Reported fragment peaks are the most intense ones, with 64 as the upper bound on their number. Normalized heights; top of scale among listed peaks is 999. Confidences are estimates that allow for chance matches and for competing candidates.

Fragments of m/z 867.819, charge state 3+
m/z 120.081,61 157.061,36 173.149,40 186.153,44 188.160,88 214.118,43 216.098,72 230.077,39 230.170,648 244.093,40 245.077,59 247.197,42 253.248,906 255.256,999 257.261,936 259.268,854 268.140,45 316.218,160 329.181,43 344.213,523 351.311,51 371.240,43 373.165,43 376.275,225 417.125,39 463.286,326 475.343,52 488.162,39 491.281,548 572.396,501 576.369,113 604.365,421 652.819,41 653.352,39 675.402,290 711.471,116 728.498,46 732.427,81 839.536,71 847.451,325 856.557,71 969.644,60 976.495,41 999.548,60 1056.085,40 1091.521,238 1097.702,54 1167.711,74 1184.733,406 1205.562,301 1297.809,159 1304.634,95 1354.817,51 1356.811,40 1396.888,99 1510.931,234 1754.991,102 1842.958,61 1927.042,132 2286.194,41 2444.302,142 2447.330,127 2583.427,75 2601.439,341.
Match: (tmt)-NFLAGDEDNVISQIQRPVK(tmt)
Reliability: confident, 99%
Modifications: a TMT 6/10/11-plex tag on the N-terminus and a TMT 6/10/11-plex tag on K19
Formula: C109[13C]8H191N29[15N]2O35
Monoisotopic mass: 2600.4328 Da
Share of listed intensity explained: 61%
Fragment assignments:
- immonium F, 120.081
- internal NV, 214.118
- internal SQ, 216.098
- internal DN, 230.077
- tag ion, 230.170
- internal AGD, 244.093
- internal DE, 245.077
- a_1+, 316.218
- internal ISQ, 329.181
- b_1+, 344.213
- y_1+, 376.275
- internal GDED, 417.125
- a_2+, 463.286
- y_2+, 475.343
- b_2+, 491.281
- y_3+, 572.396
- a_3+, 576.369
- b_3+, 604.365
- b_4+, 675.402
- y_4-NH3+, 711.471
- y_4+, 728.498
- b_5+, 732.427
- y_5-NH3+, 839.536
- b_6+, 847.451
- y_5+, 856.557
- y_6+, 969.644
- b_7+, 976.495
- y_16++, 999.548
- y_17++, 1056.085
- b_8+, 1091.521
- y_7+, 1097.702
- y_8-NH3+, 1167.711
- y_8+, 1184.733
- b_9+, 1205.562
- y_9+, 1297.809
- b_10+, 1304.634
- y_10+, 1396.888
- y_11+, 1510.931
- y_13+, 1754.991
- y_15+, 1927.042
- parent+, 2601.439

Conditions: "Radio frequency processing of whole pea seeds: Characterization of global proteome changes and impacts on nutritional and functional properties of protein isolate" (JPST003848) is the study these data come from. Origin (species): Lathyrus oleraceus subsp. oleraceus. Experimental condition: material: seed protein isolate. The peptides come from proteins digested with trypsin. The experiment used Q Exactive as its mass spectrometer.